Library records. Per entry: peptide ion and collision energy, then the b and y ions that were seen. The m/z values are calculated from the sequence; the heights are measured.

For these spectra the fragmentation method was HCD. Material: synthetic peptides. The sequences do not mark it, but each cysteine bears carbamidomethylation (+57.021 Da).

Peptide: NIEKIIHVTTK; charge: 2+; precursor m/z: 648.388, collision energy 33
1068.641: 100 = y9
1048.615: 13 = b9
947.567: 32 = b8
939.599: 62 = y8
848.499: 23 = b7
811.504: 81 = y7
711.440: 22 = b6
698.420: 72 = y6
598.356: 41 = b5
591.366: 28 = y10^2
585.336: 68 = y5
575.335: 12 = b10^2
534.824: 52 = y9^2
524.811: 13 = b9^2
485.272: 12 = b4
474.287: 12 = b8^2
470.303: 15 = y8^2
448.277: 36 = y4
424.753: 19 = b7^2
357.177: 52 = b3
349.208: 79 = y3
248.160: 51 = y2
228.134: 99 = b2
147.113: 44 = y1

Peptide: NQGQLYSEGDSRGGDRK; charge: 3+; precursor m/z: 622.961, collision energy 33
812.887: 100 = y15^2
784.377: 17 = y14^2
775.417: 7 = y7
720.347: 43 = y13^2
663.805: 57 = y12^2
582.274: 34 = y11^2
541.273: 2 = b5
538.758: 5 = y10^2
532.284: 1 = y5
474.236: 8 = y9^2
428.189: 5 = b4
388.212: 26 = y7^2
303.214: 7 = y2
300.130: 6 = b3
243.109: 28 = b2

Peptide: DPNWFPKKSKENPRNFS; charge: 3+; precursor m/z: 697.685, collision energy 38
1431.770: 4 = y12
1334.718: 5 = y11
1206.623: 22 = y10
1078.528: 55 = y9
991.496: 23 = y8
939.984: 11 = y15^2
882.963: 11 = y14^2
863.401: 45 = y7
789.923: 37 = y13^2
734.358: 45 = y6
716.389: 100 = y12^2
667.862: 21 = y11^2
660.278: 4 = b5
620.315: 59 = y5
603.815: 23 = y10^2
539.767: 7 = y9^2
523.262: 5 = y4
513.209: 9 = b4
496.251: 5 = y8^2
327.130: 42 = b3
310.661: 2 = y5^2
253.118: 3 = y2
213.087: 33 = b2
106.050: 11 = y1

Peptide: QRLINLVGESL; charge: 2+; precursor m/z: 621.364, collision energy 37
1110.627: 6 = b10
1023.595: 46 = b9
894.552: 42 = b8
837.531: 52 = b7
738.462: 100 = b6
625.378: 70 = b5
511.335: 14 = b4
405.198: 2 = y4
398.251: 5 = b3
369.735: 10 = b6^2
313.193: 19 = b5^2
285.167: 7 = b2
219.134: 88 = y2
132.102: 43 = y1

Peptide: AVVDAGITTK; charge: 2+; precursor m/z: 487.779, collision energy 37
903.515: 2 = y9
804.446: 66 = y8
705.378: 81 = y7
590.351: 75 = y6
519.314: 31 = y5
462.292: 12 = y4
456.245: 8 = b5
385.208: 2 = b4
349.208: 91 = y3
270.181: 3 = b3
248.160: 36 = y2
171.113: 100 = b2
147.113: 32 = y1